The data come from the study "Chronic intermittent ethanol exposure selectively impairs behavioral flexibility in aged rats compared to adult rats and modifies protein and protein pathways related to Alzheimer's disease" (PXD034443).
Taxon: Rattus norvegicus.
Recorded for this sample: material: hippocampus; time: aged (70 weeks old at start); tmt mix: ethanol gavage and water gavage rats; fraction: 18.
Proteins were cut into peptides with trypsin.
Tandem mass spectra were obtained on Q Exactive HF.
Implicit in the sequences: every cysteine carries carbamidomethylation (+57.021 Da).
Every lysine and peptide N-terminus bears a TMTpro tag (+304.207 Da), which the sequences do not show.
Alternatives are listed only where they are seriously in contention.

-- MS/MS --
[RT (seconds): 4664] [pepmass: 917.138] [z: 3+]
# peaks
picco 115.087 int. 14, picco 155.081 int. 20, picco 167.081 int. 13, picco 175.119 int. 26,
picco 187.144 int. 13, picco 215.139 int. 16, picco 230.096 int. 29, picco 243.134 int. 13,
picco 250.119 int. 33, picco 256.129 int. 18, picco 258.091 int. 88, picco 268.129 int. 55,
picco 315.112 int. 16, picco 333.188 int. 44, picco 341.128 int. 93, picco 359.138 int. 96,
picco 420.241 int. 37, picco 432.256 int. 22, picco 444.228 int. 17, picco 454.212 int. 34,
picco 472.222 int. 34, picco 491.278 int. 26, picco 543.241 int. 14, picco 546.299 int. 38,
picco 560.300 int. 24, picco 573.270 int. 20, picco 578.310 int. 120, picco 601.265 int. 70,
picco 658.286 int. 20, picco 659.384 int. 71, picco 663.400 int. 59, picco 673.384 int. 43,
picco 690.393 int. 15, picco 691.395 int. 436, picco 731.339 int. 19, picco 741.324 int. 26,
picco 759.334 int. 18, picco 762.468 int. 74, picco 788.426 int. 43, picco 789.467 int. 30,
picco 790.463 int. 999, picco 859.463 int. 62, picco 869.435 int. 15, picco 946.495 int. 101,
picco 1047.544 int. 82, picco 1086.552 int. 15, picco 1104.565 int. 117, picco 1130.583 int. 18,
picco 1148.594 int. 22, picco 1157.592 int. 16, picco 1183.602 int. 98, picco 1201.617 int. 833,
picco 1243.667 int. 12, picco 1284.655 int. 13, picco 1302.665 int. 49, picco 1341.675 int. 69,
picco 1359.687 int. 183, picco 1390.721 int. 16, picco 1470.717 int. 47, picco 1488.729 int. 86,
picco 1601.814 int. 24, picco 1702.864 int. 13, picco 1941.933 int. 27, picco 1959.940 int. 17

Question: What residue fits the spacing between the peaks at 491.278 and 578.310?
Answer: Gap of 87.032 observed, consistent with residue mass 87.032 for serine (S).

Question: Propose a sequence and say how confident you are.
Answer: DASLVPCTLEGTPGTSAELNVGTR (confidence 99%)

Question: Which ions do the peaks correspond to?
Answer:
- 175.12: y1+ +R
- 333.19: y3+ +GT
- 432.26: y4+ +V
- 546.30: y5+ +N
- 659.38: y6+ +L
- 788.43: y7+ +E
- 859.46: y8+ +A
- 946.50: y9+ +S
- 1104.57: y11+ +GT
- 1201.62: y12+ +P
- 1302.67: y13+ +T
- 1359.69: y14+ +G
- 1488.73: y15+ +E
- 1601.81: y16+ +L
- 1959.94: y19+ +PCT
- 1086.55: y21++ +LV
- 420.24: b1+ +D
- 491.28: b2+ +A
- 578.31: b3+ +S
- 691.40: b4+ +L
- 790.46: b5+ +V
- 1047.54: b7+ +PC
- 1148.59: b8+ +T
- 1390.72: b10+ +LE
- 1702.86: b14+
- 1183.60: y12-H2O+
- 1284.66: y13-H2O+
- 1341.68: y14-H2O+
- 1470.72: y15-H2O+
- 1941.93: y19-H2O+
- 560.30: b3-H2O+
- 673.38: b4-H2O+
- 1130.58: b8-H2O+
- 1243.67: b9-H2O+
- 663.40: a4+
- 762.47: a5+
- 155.08: internal PG
- 187.14: internal TL-CO
- 215.14: internal TL
- 230.10: internal PC-CO
- 243.13: internal LE
- 256.13: internal GTP
- 258.09: internal PC
- 341.13: internal PCT-H2O
- 359.14: internal PCT
- 472.22: internal PCTL
- 543.24: internal PGTSAE
- 601.27: internal PCTLE
- 658.29: internal PCTLEG